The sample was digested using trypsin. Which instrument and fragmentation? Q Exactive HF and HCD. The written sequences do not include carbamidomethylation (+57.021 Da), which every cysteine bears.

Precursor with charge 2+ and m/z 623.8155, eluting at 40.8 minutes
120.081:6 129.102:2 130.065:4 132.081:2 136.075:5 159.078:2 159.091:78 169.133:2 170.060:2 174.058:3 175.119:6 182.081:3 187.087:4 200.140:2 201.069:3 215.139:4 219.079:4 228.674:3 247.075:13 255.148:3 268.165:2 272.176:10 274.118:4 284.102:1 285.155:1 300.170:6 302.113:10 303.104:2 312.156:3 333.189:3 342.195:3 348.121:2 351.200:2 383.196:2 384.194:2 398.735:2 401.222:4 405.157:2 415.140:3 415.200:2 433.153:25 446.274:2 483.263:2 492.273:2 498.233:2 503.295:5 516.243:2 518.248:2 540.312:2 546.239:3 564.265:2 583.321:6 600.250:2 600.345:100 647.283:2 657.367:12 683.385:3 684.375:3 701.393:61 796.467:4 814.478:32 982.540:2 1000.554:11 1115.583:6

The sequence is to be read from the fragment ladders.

Converting the precursor at m/z 623.8155 (2+) to neutral mass gives 1245.616 Da.

Reading from the C-terminal end, the y series starts at water plus a proton (19.018):
y1 175.119: +156.101 = R
y3 333.189: +158.070 = a gap that could be A + S, or G + T
y4 446.274: +113.085 = L/I
y5 503.295: +57.021 = G
y6 600.345: +97.050 = P
y7 701.393: +101.048 = T
y8 814.478: +113.085 = L/I
y9 1000.554: +186.076 = W
y10 1115.583: +115.029 = D
MH+ minus the last y ion: 131.04 = M

b series read N-terminus first; origin at a proton (1.007):
b2 247.075: +246.068 = a gap that could be D + M
b3 433.153: +186.078 = W
b4 546.239: +113.086 = L/I
b5 647.283: +101.044 = T

These steps get as far as MDWLTPGL[158.070 Da]R, leaving the gaps open. Any L could be I.

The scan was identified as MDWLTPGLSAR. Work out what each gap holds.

The gap of 158.070 is SA, calculated 158.069.
Total: 1245.618 Da calculated, 1245.616 Da from the precursor.

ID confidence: 0.99
What each peak is: 159.078 -> int. SA, 159.091 -> immonium W, 175.119 -> y1, 215.139 -> int. LT, 219.079 -> a2, 247.075 -> b2, 268.165 -> int. PGL, 272.176 -> int. WL-CO, 274.118 -> int. DW-CO, 300.170 -> int. WL, 302.113 -> int. DW, 333.189 -> y3, 342.195 -> y7-H2O(2+), 351.200 -> y7(2+), 398.735 -> y8-H2O(2+), 405.157 -> a3, 415.140 -> b3-H2O, 415.200 -> int. DWL, 433.153 -> b3, 446.274 -> y4, 492.273 -> y9-NH3(2+), 503.295 -> y5, 516.243 -> int. DWLT, 546.239 -> b4, 583.321 -> y6-NH3, 600.345 -> y6, 647.283 -> b5, 683.385 -> y7-H2O, 684.375 -> y7-NH3, 701.393 -> y7, 796.467 -> y8-H2O, 814.478 -> y8, 982.540 -> y9-H2O, 1000.554 -> y9, 1115.583 -> y10